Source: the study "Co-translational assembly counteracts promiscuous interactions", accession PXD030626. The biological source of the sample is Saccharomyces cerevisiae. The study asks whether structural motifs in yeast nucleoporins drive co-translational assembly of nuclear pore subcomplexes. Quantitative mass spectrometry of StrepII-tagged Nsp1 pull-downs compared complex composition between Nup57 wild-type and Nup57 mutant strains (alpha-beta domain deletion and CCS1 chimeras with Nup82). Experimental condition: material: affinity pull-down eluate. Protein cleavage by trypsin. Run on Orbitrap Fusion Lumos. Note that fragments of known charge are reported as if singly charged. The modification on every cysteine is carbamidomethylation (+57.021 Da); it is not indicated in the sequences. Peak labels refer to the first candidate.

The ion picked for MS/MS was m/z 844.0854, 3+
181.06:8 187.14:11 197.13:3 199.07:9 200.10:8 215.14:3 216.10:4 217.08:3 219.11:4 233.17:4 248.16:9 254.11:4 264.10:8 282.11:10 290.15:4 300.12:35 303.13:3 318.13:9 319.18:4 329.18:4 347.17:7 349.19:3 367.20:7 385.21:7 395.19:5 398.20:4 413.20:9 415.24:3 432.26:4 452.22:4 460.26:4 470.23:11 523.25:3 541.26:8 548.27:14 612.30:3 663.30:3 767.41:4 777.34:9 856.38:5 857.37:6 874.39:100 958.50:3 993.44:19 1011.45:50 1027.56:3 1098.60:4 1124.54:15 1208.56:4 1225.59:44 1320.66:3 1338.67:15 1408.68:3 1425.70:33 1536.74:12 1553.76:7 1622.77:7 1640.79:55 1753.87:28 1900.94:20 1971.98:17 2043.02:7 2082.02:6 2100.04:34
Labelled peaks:
- 248.16: y2 +TK
- 548.27: y5 +GNE
- 663.30: y6 +D
- 777.34: y7 +N
- 874.39: y8 +P
- 1011.45: y9 +H
- 1124.54: y10 +I
- 1225.59: y11 +T
- 1338.67: y12 +I
- 1425.70: y13 +S
- 1553.76: y14 +Q
- 1640.79: y15 +S
- 1753.87: y16 +L
- 1900.94: y17 +F
- 1971.98: y18 +A
- 2043.02: y19 +A
- 2100.04: y20 +G
- 217.08: b2 +ES
- 318.13: b3 +T
- 856.38: y8-18
- 857.37: y8-17
- 993.44: y9-18
- 1208.56: y11-17
- 1320.66: y12-18
- 1408.68: y13-17
- 1536.74: y14-17
- 1622.77: y15-18
- 2082.02: y20-18
- 199.07: b2-18
- 300.12: b3-18
- 413.20: b4-18
- 470.23: b5-18
- 541.26: b6-18
- 612.30: b7-18
- 187.14: int TI-28
- 197.13: int TI-18
- 200.10: int GAA
- 215.14: int TI
- 216.10: int SQ
- 219.11: int AF
- 290.15: int AAF
- 303.13: int SQS
- 329.18: int LSQ
- 347.17: int GAAF
Best match: ESTIGAAFLSQSITIHPNDGNETK (confidence 99%)
Chemical formula: C108H172N30O40
Error: -0.1 ppm
Share of listed intensity explained: 87%
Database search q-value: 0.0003
Precursor neutral mass: 2529.234 Da
Residues the ladder does not order: E1-S2, G20-E22, T23-K24